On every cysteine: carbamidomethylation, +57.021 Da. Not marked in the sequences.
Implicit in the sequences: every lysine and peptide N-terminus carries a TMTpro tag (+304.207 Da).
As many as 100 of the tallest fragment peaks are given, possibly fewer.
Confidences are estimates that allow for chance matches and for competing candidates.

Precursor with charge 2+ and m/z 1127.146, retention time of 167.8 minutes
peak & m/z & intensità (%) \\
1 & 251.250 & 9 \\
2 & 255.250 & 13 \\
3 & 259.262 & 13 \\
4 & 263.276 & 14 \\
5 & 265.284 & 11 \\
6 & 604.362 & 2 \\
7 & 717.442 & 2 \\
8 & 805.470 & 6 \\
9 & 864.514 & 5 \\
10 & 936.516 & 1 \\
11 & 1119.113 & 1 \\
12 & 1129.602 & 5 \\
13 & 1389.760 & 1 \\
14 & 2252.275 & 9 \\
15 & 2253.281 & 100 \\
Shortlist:
* LADLFPTAALMPGAEK [0.90]
Theoretical neutral mass: 2252.2736 Da; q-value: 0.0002; Protein: Pseudouridine-5'-phosphatase (Pudp, G3HJM4); Protein's organism: Cricetulus griseus; Observed mass: 2252.277 Da; Order not fixed by the main ion series: L1-D3, P6-L10, P12-K16
What each peak is:
2253.28,parent
805.47,y5
864.51,b5
604.36,b3
717.44,b4
1389.76,y11
936.52,y6

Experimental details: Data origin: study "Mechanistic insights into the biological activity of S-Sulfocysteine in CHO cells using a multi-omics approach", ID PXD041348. The sample was sourced from Cricetulus griseus. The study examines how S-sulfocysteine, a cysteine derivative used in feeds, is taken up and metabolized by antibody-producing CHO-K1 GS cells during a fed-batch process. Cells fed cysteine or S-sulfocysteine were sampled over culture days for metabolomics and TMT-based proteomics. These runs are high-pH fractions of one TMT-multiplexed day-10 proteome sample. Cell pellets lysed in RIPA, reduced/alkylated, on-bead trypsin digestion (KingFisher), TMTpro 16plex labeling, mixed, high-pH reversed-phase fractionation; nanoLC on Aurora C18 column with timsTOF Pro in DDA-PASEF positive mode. Experimental condition: run type: fraction series; strain: CHO-K1 GS; material: cells; extract: tryptic peptides, high pH reversed-phase fraction; fraction: fraction 4. The digesting enzyme was trypsin. The mass spectrometer used for acquisition was timsTOF Pro.